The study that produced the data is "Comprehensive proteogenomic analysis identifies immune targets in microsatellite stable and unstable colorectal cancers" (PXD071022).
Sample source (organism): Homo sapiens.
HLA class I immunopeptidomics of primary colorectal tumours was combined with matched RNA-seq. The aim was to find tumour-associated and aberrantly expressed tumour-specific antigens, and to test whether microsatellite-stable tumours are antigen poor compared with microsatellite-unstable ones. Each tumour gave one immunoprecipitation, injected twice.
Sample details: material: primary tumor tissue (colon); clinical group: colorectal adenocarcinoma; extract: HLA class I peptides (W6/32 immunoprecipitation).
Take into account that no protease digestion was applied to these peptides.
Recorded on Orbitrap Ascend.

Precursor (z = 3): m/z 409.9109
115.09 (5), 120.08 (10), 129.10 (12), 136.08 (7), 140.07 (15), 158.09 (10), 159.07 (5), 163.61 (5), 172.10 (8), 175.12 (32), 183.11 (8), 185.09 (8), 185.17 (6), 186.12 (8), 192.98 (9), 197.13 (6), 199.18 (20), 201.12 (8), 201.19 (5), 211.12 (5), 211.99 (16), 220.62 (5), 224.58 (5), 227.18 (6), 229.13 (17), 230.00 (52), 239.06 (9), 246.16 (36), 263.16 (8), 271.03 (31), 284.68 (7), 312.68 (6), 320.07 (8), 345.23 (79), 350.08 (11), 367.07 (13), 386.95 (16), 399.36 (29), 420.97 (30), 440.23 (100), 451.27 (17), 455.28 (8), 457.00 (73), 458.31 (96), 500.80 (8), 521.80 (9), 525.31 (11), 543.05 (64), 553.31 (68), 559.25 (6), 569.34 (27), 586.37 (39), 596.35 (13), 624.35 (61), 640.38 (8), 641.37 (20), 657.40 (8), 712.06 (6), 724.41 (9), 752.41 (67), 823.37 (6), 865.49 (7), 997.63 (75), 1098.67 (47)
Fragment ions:
175.12: y1
246.16: y2
345.23: y3
458.31: y4
586.37: y5
657.40: y6
997.63: y9
1098.67: y10
158.09: y1-NH3
229.13: y2-NH3
569.34: y5-NH3
640.38: y6-NH3
455.28: y8-NH3++
440.23: b4-H2O
220.62: b4-H2O++
553.31: b5-H2O
624.35: b6-H2O
312.68: b6-H2O++
752.41: b7-H2O
865.49: b8-H2O
Ranked matches:
1. ETARIAQLVAR | 99%
Modified residues: none
Matched intensity: 56%
Backbone bonds with an ion: 8 of 10
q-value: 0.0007
Taxon: Homo sapiens
Observed mass: 1226.711 Da